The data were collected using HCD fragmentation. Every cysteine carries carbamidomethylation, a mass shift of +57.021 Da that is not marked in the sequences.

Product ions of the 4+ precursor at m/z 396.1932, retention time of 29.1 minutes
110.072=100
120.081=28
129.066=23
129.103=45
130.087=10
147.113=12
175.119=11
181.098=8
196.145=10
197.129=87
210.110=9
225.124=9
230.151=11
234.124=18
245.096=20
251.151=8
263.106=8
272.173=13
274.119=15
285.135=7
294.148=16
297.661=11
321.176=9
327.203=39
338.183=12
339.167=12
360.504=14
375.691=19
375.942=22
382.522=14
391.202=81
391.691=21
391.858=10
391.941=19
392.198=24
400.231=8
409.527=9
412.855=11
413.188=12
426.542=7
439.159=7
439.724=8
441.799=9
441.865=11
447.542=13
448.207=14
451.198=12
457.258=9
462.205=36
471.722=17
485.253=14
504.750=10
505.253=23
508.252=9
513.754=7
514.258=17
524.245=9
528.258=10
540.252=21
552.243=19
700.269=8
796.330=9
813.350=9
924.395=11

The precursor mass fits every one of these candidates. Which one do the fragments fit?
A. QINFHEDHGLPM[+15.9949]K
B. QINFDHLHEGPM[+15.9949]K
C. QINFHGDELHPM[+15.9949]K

Choice C (QINFHGDELHPM[+15.9949]K).

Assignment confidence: confident, 99%
Peaks accounted for: y1 +K 147.113; y2 +M[+15.9949] 294.148; y3 +P 391.202; y4 +H 528.258; y5 2+ +L 321.176; y8 2+ +GDE 471.722; y9 2+ +H 540.252; y9 3+ 360.504; y10 3+ +F 409.527; y11 3+ +N 447.542; y1-H2O 129.103; y1-NH3 130.087; y2-CH4SO 230.151; y3-CH4SO 327.203; y8-CH4SO 2+ 439.724; y9-CH4SO 2+ 508.252; b2-NH3 225.124; b3-H2O 338.183; b3-NH3 339.167; b4-H2O 485.253; b8-NH3 924.395; b8-H2O 2+ 462.205; precursor-H2O 4+ 391.691; precursor-NH3 4+ 391.941; internal-PM[+15.9949] 245.096; internal-LH 251.151; internal-FH 285.135; internal-HGDE 439.159; immonium H 110.072; immonium F 120.081